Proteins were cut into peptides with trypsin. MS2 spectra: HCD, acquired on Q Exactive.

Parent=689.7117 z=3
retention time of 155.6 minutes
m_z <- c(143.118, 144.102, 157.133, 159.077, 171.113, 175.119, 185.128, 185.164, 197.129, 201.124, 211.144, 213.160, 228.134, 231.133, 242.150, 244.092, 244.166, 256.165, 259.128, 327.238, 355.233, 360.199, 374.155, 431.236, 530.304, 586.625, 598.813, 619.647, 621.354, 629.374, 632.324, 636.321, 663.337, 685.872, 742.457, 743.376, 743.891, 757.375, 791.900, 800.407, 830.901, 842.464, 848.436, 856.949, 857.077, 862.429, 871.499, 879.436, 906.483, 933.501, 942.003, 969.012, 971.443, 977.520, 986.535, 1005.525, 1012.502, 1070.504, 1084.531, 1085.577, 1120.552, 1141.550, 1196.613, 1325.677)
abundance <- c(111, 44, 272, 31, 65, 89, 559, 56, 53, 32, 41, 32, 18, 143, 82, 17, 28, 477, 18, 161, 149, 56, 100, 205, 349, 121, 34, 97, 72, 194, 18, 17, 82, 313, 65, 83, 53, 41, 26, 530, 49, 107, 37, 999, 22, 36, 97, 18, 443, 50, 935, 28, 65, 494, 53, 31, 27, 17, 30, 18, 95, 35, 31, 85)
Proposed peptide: IAAVLNDERVDELVVAQGR, probability 99%
Modified residues: none
Bonds covered: 15 of 18
Residues whose order the peaks leave open: N6-D7, R9-V10, Q17-G18
Identified fragments: 143.118: internal AV-CO, 157.133: a2, 171.113: internal AV, 175.119: y1, 185.128: b2, 185.164: internal VL-CO, 213.160: internal VL, 228.134: internal LN, 242.150: internal AAV, 256.165: b3, 327.238: a4, 355.233: b4, 360.199: y3, 431.236: y4, 530.304: y5, 598.813: b11(2+), 621.354: y11(2+), 629.374: y6, 663.337: b12(2+), 685.872: y12(2+), 742.457: y7, 791.900: y14-NH3(2+), 800.407: y14(2+), 848.436: y15-NH3(2+), 856.949: y15(2+), 871.499: y8, 906.483: y16(2+), 942.003: y17(2+), 969.012: y18-NH3(2+), 977.520: y18(2+), 986.535: y9, 1325.677: b12